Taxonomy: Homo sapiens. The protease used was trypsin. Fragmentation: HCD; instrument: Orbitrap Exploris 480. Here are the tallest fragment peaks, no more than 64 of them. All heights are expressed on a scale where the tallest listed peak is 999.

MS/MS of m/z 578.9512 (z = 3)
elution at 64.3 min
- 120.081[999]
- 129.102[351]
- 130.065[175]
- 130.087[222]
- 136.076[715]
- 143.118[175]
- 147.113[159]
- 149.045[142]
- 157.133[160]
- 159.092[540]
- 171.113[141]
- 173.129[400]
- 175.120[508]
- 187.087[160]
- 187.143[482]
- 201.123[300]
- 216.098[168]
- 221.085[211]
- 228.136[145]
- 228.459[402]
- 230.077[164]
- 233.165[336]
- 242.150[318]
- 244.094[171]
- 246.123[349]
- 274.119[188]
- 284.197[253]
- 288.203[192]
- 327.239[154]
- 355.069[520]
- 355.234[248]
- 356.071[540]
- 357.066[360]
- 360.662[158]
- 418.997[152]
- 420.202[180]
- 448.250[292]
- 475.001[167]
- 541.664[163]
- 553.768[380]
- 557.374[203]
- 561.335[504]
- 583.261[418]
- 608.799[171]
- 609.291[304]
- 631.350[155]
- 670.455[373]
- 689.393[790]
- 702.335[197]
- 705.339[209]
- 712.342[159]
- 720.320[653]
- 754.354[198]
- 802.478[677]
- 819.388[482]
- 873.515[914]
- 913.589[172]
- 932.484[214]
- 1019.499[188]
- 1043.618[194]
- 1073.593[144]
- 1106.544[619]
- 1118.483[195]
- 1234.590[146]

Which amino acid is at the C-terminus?
R, that is, arginine.

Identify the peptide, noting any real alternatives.
* GGISWQSSIVHYMNR, probability 0.99

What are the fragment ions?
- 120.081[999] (n/a)
- 129.102[351] (n/a)
- 130.065[175] (n/a)
- 130.087[222] (n/a)
- 136.076[715] (Imm-Y)
- 143.118[175] (n/a)
- 147.113[159] (n/a)
- 149.045[142] (n/a)
- 157.133[160] (n/a)
- 159.092[540] (Imm-W)
- 171.113[141] (n/a)
- 173.129[400] (n/a)
- 175.120[508] (y1)
- 187.087[160] (n/a)
- 187.143[482] (n/a)
- 201.123[300] (n/a)
- 216.098[168] (n/a)
- 221.085[211] (n/a)
- 228.136[145] (b3)
- 228.459[402] (n/a)
- 230.077[164] (n/a)
- 233.165[336] (n/a)
- 242.150[318] (n/a)
- 244.094[171] (n/a)
- 246.123[349] (n/a)
- 274.119[188] (n/a)
- 284.197[253] (n/a)
- 288.203[192] (n/a)
- 327.239[154] (n/a)
- 355.069[520] (n/a)
- 355.234[248] (n/a)
- 356.071[540] (n/a)
- 357.066[360] (n/a)
- 360.662[158] (y5^2)
- 418.997[152] (n/a)
- 420.202[180] (y3)
- 448.250[292] (n/a)
- 475.001[167] (n/a)
- 541.664[163] (n/a)
- 553.768[380] (y9^2)
- 557.374[203] (n/a)
- 561.335[504] (n/a)
- 583.261[418] (y4)
- 608.799[171] (y10-18^2)
- 609.291[304] (y10-17^2)
- 631.350[155] (n/a)
- 670.455[373] (n/a)
- 689.393[790] (n/a)
- 702.335[197] (y11-17^2)
- 705.339[209] (n/a)
- 712.342[159] (n/a)
- 720.320[653] (y5)
- 754.354[198] (y12^2)
- 802.478[677] (n/a)
- 819.388[482] (y6)
- 873.515[914] (n/a)
- 913.589[172] (n/a)
- 932.484[214] (y7)
- 1019.499[188] (y8)
- 1043.618[194] (n/a)
- 1073.593[144] (n/a)
- 1106.544[619] (y9)
- 1118.483[195] (n/a)
- 1234.590[146] (y10)

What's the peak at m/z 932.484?
You are looking at y7 at m/z 932.484, which corresponds to the last 7 residues (IVHYMNR), charge 1+.

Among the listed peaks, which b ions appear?
b3.